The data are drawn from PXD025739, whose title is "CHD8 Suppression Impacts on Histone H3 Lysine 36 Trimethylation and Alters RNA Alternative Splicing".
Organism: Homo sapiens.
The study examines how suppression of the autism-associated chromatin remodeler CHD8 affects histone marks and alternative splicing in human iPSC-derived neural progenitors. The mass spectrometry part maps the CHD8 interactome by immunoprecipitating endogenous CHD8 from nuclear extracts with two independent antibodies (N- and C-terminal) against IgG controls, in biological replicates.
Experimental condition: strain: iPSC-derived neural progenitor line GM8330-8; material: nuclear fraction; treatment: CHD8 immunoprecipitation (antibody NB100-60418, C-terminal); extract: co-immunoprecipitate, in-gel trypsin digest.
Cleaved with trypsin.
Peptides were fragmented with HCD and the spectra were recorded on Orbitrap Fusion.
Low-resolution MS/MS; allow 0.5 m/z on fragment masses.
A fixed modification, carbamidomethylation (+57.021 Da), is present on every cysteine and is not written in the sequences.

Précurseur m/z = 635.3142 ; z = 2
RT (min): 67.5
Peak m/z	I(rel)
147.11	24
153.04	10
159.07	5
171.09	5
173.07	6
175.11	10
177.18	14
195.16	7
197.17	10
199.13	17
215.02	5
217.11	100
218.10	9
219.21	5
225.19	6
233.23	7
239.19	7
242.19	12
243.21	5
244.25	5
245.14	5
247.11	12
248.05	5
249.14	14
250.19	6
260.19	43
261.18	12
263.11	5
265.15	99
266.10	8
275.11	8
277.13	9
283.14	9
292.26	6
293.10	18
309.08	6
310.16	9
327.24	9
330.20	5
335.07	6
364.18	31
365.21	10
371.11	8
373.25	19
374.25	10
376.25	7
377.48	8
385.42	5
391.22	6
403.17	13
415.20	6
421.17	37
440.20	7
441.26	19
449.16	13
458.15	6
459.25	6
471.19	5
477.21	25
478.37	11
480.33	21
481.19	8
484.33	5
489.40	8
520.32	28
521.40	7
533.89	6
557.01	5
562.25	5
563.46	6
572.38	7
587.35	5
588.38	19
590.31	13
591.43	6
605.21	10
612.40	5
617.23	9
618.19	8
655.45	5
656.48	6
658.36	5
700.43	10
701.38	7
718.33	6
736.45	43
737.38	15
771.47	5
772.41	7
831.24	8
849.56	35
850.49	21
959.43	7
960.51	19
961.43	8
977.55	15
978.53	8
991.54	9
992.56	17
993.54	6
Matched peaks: {"y1 +K": 147.11, "y2 +L": 260.19, "y3 +I": 373.25, "y4 +F": 520.32, "y6 +TD": 736.45, "y7 +L": 849.56, "b3 +CMQ(+0.98)": 421.17, "y2-18": 242.19, "y6-18": 718.33, "y8-18": 960.51, "b3-18": 403.17, "b5-18": 617.23, "y4+i": 521.40, "y6+i": 737.38, "y7+i": 850.49}
Top hit: CMQ(+0.98)LTDFILK (prob. 80%)